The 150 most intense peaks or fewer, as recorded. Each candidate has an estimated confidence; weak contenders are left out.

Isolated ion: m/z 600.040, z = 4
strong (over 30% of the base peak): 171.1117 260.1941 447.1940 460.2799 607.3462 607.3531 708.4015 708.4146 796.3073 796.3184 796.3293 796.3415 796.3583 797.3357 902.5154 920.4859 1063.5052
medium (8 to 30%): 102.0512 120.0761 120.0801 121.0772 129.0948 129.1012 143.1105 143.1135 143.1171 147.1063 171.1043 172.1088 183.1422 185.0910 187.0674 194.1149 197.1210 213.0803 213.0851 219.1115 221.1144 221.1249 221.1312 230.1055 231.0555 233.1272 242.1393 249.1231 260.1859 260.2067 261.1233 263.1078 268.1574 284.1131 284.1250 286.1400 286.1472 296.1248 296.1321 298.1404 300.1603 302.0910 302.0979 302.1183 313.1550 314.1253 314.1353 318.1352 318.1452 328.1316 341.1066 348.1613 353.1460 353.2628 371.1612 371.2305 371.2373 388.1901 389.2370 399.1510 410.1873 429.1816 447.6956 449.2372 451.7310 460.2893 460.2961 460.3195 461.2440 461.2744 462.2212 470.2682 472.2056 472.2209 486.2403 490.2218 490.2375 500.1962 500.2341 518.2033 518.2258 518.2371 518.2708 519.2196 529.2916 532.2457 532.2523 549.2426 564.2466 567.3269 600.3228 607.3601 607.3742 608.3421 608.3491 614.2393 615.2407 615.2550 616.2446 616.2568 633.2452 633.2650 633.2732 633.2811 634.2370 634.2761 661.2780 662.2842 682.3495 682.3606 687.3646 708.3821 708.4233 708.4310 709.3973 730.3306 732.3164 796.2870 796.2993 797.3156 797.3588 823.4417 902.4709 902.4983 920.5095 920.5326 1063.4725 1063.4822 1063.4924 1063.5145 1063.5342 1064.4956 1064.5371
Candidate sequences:
1. YPGESFDPLGLADDPDTFAELK (very strong)
Chemical formula: C109H157N23O38; Explained intensity: 22%; Measured neutral mass: 2396.131 Da; Peptide ends: one end was not made by the enzyme; Residues whose order the peaks leave open: Y1-P2, S5-D7, P8-G10, L11-D14, P15-D16, L21-K22
Annotation: 120.0801 (F immonium); 129.1012 (y1-H2O); 233.1272 (a2); 260.1941 (y2); 261.1233 (b2); 284.1250 (int. PGE); 296.1248 (int. PDT-H2O); 302.0979 (int. ADD); 314.1353 (int. PDT); 318.1452 (b3); 371.2305 (y3-H2O); 389.2370 (y3); 399.1510 (int. ADDP); 429.1816 (b4-H2O); 447.1940 (b4); 451.7310 (y8-H2O 2+); 460.2799 (y4); 461.2440 (int. FAEL); 518.2258 (int. PGESF); 607.3462 (y5); 708.4015 (y6); 796.3184 (b7); 902.4709 (y8-H2O); 920.4859 (y8); 1063.4725 (b10)

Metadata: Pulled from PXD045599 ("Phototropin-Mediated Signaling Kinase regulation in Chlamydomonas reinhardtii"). The biological source of the sample is Chlamydomonas reinhardtii. Phosphoproteomics of Chlamydomonas reinhardtii wild type and phototropin mutant cells to find kinases in the phototropin signaling pathway. Cells were dark acclimated and then exposed to blue light. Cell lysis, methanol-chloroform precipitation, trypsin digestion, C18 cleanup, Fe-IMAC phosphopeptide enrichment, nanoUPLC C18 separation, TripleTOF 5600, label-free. Digestion enzyme: trypsin. Data were collected on TripleTOF 5600.